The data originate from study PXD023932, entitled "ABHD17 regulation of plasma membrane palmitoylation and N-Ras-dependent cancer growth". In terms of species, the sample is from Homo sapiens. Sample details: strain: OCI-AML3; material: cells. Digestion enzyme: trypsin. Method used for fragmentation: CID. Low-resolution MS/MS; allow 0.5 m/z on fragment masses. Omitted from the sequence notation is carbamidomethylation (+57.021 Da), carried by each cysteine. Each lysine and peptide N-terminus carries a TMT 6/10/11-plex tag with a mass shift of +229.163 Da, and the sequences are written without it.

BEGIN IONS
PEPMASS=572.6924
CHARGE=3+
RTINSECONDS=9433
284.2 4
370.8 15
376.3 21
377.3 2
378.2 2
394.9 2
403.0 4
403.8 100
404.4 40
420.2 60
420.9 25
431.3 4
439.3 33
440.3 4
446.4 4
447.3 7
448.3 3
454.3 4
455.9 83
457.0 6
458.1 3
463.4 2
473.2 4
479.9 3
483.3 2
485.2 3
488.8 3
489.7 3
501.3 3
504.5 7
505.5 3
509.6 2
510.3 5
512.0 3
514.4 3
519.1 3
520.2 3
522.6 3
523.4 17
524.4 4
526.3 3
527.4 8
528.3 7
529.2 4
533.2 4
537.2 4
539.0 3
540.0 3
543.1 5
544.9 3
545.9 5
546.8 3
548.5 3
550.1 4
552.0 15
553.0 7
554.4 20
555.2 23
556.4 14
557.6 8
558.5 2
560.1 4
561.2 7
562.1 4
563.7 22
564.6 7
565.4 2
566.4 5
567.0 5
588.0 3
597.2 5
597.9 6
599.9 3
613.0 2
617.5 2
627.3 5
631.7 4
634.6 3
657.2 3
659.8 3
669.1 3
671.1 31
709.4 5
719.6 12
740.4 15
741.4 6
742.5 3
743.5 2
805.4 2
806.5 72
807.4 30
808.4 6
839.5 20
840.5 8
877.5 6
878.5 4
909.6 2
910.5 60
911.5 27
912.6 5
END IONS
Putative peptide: QGVLLVAPWFK
Reliability: 99%
Mass error: +0.8 ppm
Matched intensity: 59%
Cleavages seen: 8 of 10
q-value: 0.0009
Protein: Solute carrier family 23 member 2 (SLC23A2, Q9UGH3)
Position in protein: 353-363
Neutral mass: 1715.055 Da
Annotated peaks: 370.8 [b5++], 376.3 [y1], 377.3 [y1 M+1], 403.8 [y4++], 420.2 [b6++], 439.3 [y5++], 455.9 [b7++], 514.4 [b3], 523.4 [y2], 524.4 [y2 M+1], 627.3 [b4], 671.1 [b10++], 709.4 [y3], 740.4 [b5], 741.4 [b5 M+1], 806.5 [y4], 807.4 [y4 M+1], 839.5 [b6], 840.5 [b6 M+1], 877.5 [y5], 878.5 [y5 M+1], 910.5 [b7], 911.5 [b7 M+1]